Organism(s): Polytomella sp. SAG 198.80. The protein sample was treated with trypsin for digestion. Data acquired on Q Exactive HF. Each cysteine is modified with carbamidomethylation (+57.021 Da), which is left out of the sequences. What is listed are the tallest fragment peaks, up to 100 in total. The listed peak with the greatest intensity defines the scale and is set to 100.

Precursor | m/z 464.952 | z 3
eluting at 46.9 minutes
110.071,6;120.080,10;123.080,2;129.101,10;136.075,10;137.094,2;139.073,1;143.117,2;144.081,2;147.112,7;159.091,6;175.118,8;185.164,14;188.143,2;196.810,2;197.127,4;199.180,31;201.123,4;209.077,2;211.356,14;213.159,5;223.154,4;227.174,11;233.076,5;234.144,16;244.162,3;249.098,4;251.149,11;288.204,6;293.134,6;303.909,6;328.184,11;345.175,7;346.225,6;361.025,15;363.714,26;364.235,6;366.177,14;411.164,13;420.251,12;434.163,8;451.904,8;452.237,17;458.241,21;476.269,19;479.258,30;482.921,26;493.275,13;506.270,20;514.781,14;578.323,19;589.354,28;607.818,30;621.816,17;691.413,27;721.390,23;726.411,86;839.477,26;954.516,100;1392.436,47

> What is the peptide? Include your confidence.
LLLVDIHLLESK
Conf.: 0.99

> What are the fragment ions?
  110.071 immonium H
  129.101 y1-H2O
  147.112 y1
  199.180 a2
  227.174 b2
  234.144 y2
  328.184 int(LVD)
  345.175 y3-H2O
  364.235 int(IHL)
  366.177 int(DIH)
  420.251 y7^2
  476.269 y4
  479.258 int(DIHL)
  493.275 int(HLLE)
  589.354 y5
  726.411 y6
  954.516 y8

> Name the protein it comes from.
PCI domain-containing protein (PPAR00522_LOCUS14020, A0A7S0V359, Polytomella parva), residues 161 to 172.